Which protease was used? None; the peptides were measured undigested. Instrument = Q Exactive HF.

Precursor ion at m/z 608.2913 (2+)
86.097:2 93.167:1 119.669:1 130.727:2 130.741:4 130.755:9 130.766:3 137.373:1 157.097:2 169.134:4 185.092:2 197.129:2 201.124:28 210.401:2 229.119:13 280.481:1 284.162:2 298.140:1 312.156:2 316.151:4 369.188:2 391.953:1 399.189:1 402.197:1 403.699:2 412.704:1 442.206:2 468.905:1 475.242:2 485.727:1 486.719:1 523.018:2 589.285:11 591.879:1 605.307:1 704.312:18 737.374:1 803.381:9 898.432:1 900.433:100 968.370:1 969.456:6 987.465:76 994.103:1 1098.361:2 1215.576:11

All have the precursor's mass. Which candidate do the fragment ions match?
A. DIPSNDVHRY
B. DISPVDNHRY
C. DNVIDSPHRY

The answer is B, DISPVDNHRY.

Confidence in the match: firm
Fragment matches: 475.242 is y3 +HRY; 589.285 is y4 +N; 704.312 is y5 +D; 803.381 is y6 +V; 402.197 is y6++; 900.433 is y7 +P; 987.465 is y8 +S; 229.119 is b2 +DI; 316.151 is b3 +S; 442.206 is y7-NH3++; 969.456 is y8-H2O; 485.727 is y8-NH3++; 298.140 is b3-H2O; 201.124 is a2; 1215.576 is precursor; 157.097 is internal SP-CO; 169.134 is internal PV-CO; 185.092 is internal SP; 197.129 is internal PV; 284.162 is internal SPV; 312.156 is internal PVD; 399.189 is internal SPVD; 86.097 is immonium L/I